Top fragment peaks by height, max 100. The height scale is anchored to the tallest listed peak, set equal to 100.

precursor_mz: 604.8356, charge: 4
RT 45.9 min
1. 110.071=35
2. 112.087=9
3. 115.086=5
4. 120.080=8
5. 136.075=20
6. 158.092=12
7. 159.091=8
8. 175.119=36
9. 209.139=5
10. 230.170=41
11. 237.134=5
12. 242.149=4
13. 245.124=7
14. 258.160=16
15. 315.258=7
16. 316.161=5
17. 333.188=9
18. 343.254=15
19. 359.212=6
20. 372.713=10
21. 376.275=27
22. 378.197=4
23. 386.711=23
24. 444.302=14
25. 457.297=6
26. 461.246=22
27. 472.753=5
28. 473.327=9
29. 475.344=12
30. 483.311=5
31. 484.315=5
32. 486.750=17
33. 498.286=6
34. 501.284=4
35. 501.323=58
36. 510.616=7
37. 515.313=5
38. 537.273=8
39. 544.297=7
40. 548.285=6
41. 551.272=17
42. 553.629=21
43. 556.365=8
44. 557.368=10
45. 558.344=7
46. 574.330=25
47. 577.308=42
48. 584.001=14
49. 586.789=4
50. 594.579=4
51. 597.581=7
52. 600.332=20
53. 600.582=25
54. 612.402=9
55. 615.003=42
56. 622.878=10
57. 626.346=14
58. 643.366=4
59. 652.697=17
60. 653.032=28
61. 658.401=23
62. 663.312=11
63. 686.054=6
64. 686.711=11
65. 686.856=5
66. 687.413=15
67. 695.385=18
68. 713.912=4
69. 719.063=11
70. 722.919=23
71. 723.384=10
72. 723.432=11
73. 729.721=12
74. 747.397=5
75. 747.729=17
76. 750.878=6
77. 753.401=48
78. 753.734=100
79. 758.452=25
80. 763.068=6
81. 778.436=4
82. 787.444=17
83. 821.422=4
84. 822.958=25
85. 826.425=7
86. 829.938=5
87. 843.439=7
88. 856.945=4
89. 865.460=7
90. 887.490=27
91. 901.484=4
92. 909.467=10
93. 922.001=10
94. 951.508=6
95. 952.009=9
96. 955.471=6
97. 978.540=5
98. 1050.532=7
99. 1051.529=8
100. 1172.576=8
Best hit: [TMT6plex]-ERQEAEEAK[TMT6plex]EALLQASR
Match confidence: secure, 99%
Not ruled out: -
Chemical formula: C96[13C]8H176N28[15N]2O35
Monoisotopic mass: 2415.3123 Da
Intensity explained: 56%
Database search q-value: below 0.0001
From protein: Moesin (Msn, P26041)
Protein positions: 392-408
Observed mass: 2415.313 Da
Order not shown by the fragments: none
Fragment annotation:
- b12³⁺, 615.003
- b11³⁺, 577.308
- tag ion, 230.170
- y1, 175.119
- b13³⁺ isotope, 653.032
- y8, 887.490
- y7, 758.452
- y5, 574.330
- y13²⁺, 822.958
- parent-NH3⁴⁺, 600.582
- y10²⁺, 658.401
- b4²⁺, 386.711
- y11²⁺, 722.919
- y4, 461.246
- b10³⁺, 553.629
- parent-H2O⁴⁺, 600.332
- b14³⁺, 695.385
- b6²⁺, 486.750
- b7²⁺, 551.272
- b13³⁺, 652.697
- y12²⁺, 787.444
- b2²⁺, 258.160
- y6, 687.413
- b3-NH3, 626.346
- y1-NH3, 158.092
- b15³⁺, 719.063
- y16³⁺, 686.711
- y9²⁺, 622.878
- b12²⁺, 922.001
- y15²⁺ isotope, 952.009
- immonium R-NH3, 112.087
- y3, 333.188
- b8, 1172.576
- y2-NH3, 245.124
- b5-NH3, 826.425
- b9³⁺, 510.616
- b11²⁺, 865.460
- EAK[TMT6plex] internal, 558.344
- b2-NH3, 498.286
- b6-NH3, 955.471
- b1, 359.212
- y15²⁺, 951.508
- b10²⁺, 829.938
- b13²⁺, 978.540
- b2, 515.313
- y3-NH3, 316.161
- y11-H2O²⁺, 713.912
- b10-NH3²⁺, 821.422
- y12-H2O²⁺, 778.436
- LQ internal, 242.149
- b11-NH3²⁺, 856.945
- b3, 643.366
- b8²⁺, 586.789
- b4-NH3²⁺, 378.197

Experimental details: The sample was obtained from Mus musculus. Sample conditions: strain: C57BL/6N; sex: male and female mixed in TMT set. Protein cleavage by trypsin. Precursors were fragmented using HCD; instrument: Orbitrap Exploris 240.